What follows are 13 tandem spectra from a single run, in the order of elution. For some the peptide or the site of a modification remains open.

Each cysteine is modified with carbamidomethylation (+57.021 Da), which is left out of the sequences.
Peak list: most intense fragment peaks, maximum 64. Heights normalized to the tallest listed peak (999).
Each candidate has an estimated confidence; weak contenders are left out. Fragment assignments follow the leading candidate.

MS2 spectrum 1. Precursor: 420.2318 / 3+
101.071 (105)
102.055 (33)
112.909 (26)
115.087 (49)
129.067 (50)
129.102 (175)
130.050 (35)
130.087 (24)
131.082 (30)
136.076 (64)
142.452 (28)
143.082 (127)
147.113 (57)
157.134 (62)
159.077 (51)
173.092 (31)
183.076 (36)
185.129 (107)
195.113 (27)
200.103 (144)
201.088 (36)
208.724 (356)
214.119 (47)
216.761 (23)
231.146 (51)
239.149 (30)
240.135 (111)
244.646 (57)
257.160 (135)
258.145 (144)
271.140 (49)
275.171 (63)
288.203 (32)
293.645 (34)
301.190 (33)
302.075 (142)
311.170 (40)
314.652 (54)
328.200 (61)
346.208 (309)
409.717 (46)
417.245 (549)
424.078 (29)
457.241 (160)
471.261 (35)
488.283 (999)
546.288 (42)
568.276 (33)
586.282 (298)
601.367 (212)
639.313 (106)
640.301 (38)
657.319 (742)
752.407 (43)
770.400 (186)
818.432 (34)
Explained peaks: 147.113 y1 | 275.171 y2 | 346.208 y3 | 417.245 y4 | 488.283 y5 | 244.646 y5(2+) | 601.367 y6 | 301.190 y6(2+) | 257.160 b2 | 328.200 b3 | 457.241 b4 | 586.282 b5 | 293.645 b5(2+) | 657.319 b6 | 770.400 b7 | 129.102 y1-H2O | 130.087 y1-NH3 | 258.145 y2-NH3 | 471.261 y5-NH3 | 239.149 b2-H2O | 240.135 b2-NH3 | 311.170 b3-NH3 | 568.276 b5-H2O | 639.313 b6-H2O | 640.301 b6-NH3 | 115.087 internal AA-CO | 143.082 internal AA | 157.134 internal AL-CO | 173.092 internal AE-CO | 183.076 internal AE-H2O | 185.129 internal AL | 200.103 internal QA | 201.088 internal AE | 214.119 internal AAA | 271.140 internal AAQ | 101.071 Q immonium | 102.055 E immonium
Candidates, best first:
- KQAEEALAAAQK at M+1	99%

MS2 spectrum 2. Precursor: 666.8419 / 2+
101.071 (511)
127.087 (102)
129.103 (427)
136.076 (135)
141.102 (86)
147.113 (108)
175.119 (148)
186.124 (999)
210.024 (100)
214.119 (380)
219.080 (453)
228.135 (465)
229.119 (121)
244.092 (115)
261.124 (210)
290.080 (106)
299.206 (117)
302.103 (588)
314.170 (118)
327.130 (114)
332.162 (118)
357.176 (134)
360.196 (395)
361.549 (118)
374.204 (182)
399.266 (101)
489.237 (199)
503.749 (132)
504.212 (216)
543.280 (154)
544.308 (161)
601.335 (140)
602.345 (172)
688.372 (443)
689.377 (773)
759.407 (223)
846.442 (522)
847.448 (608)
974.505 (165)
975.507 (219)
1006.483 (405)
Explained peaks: 175.119 y1 | 360.196 y3 | 601.335 y6 | 688.372 y7 | 759.407 y8 | 846.442 y9 | 974.505 y10 | 229.119 b2 | 357.176 b3 | 543.280 y11-NH3(2+) | 101.071 Q immonium | 689.377 y7 13C | 847.448 y9 13C | 975.507 y10 13C
Candidates, best first:
- LDQQSASGALANR at M+2	99%

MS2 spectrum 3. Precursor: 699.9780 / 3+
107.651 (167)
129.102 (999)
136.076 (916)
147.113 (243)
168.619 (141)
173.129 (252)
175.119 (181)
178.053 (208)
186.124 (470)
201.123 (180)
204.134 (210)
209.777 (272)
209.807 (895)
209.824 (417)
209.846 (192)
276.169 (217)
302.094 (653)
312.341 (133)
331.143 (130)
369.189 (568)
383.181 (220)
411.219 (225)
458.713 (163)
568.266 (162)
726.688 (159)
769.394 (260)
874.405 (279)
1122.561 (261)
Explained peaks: 147.113 y1 | 411.219 y3 | 874.405 y7 | 201.123 b2 | 769.394 b8 | 458.713 b9(2+) | 129.102 y1-H2O | 173.129 a2 | 136.076 Y immonium
Candidates, best first:
- VTASHTTAM[Oxidation]GSYNDAYTYK at M+1	85%
- something unlisted	15%

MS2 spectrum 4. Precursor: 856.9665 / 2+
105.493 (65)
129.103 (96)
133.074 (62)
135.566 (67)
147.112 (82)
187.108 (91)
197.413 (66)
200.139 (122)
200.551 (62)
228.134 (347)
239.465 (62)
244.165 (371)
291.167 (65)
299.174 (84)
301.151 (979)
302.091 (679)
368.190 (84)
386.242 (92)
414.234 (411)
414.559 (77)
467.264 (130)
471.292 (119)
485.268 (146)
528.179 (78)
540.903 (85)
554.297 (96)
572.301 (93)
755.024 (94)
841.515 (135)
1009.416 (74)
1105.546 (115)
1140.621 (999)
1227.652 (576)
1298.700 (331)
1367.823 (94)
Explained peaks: 147.112 y1 | 244.165 y2 | 471.292 y4 | 841.515 y8 | 1140.621 y11 | 1227.652 y12 | 1298.700 y13 | 187.108 b2 | 301.151 b3 | 414.234 b4 | 485.268 b5 | 572.301 b6 | 129.103 y1-H2O | 467.264 b5-H2O | 554.297 b6-H2O | 386.242 a4 | 200.139 internal NL-CO | 228.134 internal NL
Candidates, best first:
- SVNLASPSN[Deamidated]GVTIVQPK at M+1	90%

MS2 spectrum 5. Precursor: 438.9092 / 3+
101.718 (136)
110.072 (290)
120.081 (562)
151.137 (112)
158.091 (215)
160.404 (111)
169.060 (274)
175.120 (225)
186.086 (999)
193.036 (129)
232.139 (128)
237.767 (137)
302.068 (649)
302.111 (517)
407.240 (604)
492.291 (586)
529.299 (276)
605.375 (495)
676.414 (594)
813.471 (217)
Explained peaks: 175.120 y1 | 232.139 y2 | 492.291 y4 | 605.375 y5 | 676.414 y6 | 813.471 y7 | 407.240 y7(2+) | 529.299 y9(2+) | 186.086 b2 | 169.060 b2-NH3 | 158.091 a2 | 110.072 H immonium | 120.081 F immonium
Candidates, best first:
- ANAPFHAIFIGR at M+1	99%

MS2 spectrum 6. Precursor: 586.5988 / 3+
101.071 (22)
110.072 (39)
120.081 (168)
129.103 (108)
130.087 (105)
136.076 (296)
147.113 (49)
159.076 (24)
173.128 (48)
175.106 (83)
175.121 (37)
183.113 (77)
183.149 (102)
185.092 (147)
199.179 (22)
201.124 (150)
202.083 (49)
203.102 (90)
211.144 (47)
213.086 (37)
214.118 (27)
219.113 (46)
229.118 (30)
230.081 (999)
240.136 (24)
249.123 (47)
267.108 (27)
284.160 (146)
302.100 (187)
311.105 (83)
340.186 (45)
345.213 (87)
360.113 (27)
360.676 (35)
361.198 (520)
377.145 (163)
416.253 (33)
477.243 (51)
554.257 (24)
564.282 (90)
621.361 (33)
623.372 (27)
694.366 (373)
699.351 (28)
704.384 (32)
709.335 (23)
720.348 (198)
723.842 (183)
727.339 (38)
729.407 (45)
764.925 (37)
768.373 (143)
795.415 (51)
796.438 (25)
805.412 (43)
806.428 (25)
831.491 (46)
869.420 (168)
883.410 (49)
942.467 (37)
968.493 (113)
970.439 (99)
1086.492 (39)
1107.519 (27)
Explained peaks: 175.121 y1 | 361.198 y2 | 720.348 y5 | 360.676 y5(2+) | 883.410 y6 | 970.439 y7 | 1107.519 y8 | 554.257 y8(2+) | 723.842 y11(2+) | 311.105 b2 | 340.186 internal PLE | 477.243 internal PLEH | 564.282 internal PLEHS | 727.339 internal PLEHSY | 110.072 H immonium | 120.081 F immonium | 136.076 Y immonium
Candidates, best first:
- YM[Oxidation]PLEHSYPFDWR at M+1	80%
- YM[Oxidation]PIEHSYPFDWR at M+1	15%
These differ only by I and L, which have the same mass.

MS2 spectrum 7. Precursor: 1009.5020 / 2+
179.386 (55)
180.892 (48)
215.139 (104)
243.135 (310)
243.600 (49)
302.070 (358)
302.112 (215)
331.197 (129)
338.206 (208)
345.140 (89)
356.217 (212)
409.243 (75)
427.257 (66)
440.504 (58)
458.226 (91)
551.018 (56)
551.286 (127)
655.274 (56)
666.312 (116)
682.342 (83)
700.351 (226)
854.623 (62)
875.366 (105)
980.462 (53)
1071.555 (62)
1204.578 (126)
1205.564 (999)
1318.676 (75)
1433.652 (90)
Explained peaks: 331.197 y3 | 551.286 y5 | 666.312 y6 | 980.462 y8 | 1205.564 y10 | 1433.652 y12 | 243.135 b2 | 356.217 b3 | 427.257 b4 | 700.351 b7 | 338.206 b3-H2O | 409.243 b4-H2O | 682.342 b7-H2O | 215.139 a2 | 345.140 internal ASAD
Candidates, best first:
- ELLASADIPQWQN[Deamidated]GYPSK	99%

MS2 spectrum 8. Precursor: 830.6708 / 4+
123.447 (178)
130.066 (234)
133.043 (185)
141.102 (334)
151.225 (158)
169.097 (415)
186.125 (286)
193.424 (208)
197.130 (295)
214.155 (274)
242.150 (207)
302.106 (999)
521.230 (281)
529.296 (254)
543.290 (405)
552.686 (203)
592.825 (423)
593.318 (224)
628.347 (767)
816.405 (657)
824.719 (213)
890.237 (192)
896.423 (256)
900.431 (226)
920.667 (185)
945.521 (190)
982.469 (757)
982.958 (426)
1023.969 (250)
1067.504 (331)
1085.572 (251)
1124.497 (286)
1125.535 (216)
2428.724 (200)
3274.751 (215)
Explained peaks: 816.405 y15(2+) | 896.423 y16(2+) | 982.469 y18(2+) | 169.097 b2 | 1085.572 b10 | 543.290 b10(2+) | 592.825 b11(2+) | 628.347 b12(2+) | 141.102 a2 | 197.130 internal PV | 242.150 internal GIA | 133.043 C(cam) immonium
Candidates, best first:
- APVSSNRPYIVAVTACPTGIAHTYMAEEALK at M+2	60%
- something unlisted	40%

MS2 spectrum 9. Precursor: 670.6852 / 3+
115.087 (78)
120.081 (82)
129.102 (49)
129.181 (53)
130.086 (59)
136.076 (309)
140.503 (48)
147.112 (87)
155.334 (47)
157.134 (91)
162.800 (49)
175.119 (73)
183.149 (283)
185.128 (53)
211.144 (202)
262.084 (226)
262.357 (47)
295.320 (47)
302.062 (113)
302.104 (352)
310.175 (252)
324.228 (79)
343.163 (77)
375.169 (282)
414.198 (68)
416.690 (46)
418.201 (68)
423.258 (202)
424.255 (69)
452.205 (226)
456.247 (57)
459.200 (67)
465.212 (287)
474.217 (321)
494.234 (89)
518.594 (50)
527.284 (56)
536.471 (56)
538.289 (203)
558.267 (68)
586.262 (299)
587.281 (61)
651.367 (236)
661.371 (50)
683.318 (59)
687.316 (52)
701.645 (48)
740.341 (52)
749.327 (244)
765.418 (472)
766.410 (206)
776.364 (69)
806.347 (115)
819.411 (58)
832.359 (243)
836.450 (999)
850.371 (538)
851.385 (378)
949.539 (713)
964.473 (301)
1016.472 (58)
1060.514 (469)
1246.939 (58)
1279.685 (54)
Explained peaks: 147.112 y1 | 310.175 y2 | 423.258 y3 | 538.289 y4 | 651.367 y5 | 765.418 y6 | 836.450 y7 | 949.539 y8 | 586.262 b5 | 749.327 b6 | 375.169 b6(2+) | 850.371 b7 | 474.217 b8(2+) | 1060.514 b9 | 129.102 y1-H2O | 130.086 y1-NH3 | 819.411 y7-NH3 | 832.359 b7-H2O | 416.690 b7-H2O(2+) | 465.212 b8-H2O(2+) | 558.267 a5 | 157.134 internal LA-CO | 183.149 internal PI-CO | 185.128 internal LA | 211.144 internal PI | 324.228 internal PIL | 343.163 internal NLD | 414.198 internal ANLD | 456.247 internal NLDL | 136.076 Y immonium
Candidates, best first:
- GYEHVYTPILANLDLYK at M+1	99%

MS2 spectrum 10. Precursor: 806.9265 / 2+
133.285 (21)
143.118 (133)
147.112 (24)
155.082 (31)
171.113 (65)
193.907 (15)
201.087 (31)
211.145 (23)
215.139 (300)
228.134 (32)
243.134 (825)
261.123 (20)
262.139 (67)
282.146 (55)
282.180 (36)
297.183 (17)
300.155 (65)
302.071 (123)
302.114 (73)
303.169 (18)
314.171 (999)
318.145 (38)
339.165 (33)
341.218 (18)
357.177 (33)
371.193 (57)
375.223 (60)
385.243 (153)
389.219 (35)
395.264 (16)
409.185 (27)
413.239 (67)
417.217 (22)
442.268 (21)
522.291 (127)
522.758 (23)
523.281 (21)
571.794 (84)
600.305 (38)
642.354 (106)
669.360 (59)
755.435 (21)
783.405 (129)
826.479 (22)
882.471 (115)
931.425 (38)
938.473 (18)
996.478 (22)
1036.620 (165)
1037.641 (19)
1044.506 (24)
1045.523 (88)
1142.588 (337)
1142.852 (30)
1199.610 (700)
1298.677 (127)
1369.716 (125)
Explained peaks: 147.112 y1 | 262.139 y2 | 375.223 y3 | 522.291 y4 | 669.360 y5 | 783.405 y6 | 882.471 y7 | 1142.588 y9 | 571.794 y9(2+) | 1199.610 y10 | 600.305 y10(2+) | 1298.677 y11 | 1369.716 y12 | 243.134 b2 | 314.171 b3 | 413.239 b4 | 215.139 a2 | 385.243 a4 | 143.118 internal AV-CO | 155.082 internal GP | 171.113 internal AV | 201.087 internal EA | 228.134 internal AVG | 261.123 internal PY | 282.146 internal EAV-H2O | 300.155 internal EAV | 318.145 internal GPY | 357.177 internal EAVG | 409.185 internal NFF
Candidates, best first:
- IEAVGPYVNFFLDK at M+1	99%

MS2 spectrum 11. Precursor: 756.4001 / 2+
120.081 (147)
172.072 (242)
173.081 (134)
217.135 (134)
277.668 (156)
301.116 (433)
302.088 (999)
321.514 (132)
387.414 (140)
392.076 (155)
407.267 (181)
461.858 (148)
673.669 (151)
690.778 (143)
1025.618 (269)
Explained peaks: 407.267 y3 | 1025.618 y9 | 172.072 b2 | 301.116 b3 | 120.081 F immonium
Candidates, best first:
- NGENAGTYLALFLK at M+1	80%
- something unlisted	20%

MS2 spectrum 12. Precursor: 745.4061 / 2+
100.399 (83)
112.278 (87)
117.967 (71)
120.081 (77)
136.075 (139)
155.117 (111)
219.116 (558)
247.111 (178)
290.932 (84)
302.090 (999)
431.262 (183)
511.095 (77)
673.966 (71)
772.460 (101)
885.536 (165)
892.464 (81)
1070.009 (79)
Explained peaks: 431.262 y4 | 772.460 y7 | 885.536 y8 | 247.111 b2 | 219.116 a2
Candidates, best first:
- M[Oxidation]VEDLLEIVGLNK at M+1	90%

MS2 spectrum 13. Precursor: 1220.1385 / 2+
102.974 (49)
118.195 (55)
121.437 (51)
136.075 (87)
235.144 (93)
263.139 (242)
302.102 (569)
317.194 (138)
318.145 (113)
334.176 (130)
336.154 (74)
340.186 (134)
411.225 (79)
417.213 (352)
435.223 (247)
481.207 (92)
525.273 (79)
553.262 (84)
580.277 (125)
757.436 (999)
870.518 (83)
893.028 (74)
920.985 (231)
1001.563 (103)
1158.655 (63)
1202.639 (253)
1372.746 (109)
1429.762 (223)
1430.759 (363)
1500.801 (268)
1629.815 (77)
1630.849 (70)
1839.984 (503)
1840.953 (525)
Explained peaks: 317.194 y3 | 757.436 y7 | 870.518 y8 | 1001.563 y9 | 1202.639 y11 | 1372.746 y13 | 1429.762 y14 | 1500.801 y15 | 1839.984 y18 | 263.139 b2 | 334.176 b3 | 435.223 b4 | 417.213 b4-H2O | 580.277 b5-H2O | 235.144 a2 | 318.145 internal YAT-H2O | 336.154 internal YAT | 340.186 internal PIE | 411.225 internal PIEA | 136.075 Y immonium | 1430.759 y14 13C
Candidates, best first:
- VYATYPIEAGGINSMIPIMVAAR at M+2	99%

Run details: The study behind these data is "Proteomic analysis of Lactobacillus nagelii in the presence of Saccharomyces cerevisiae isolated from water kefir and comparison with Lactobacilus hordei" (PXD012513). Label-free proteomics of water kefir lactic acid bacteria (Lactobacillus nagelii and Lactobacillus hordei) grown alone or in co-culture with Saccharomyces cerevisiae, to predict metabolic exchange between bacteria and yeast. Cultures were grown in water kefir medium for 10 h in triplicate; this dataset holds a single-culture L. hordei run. Protease for the digest: trypsin. Instrument: Q Exactive HF, HCD.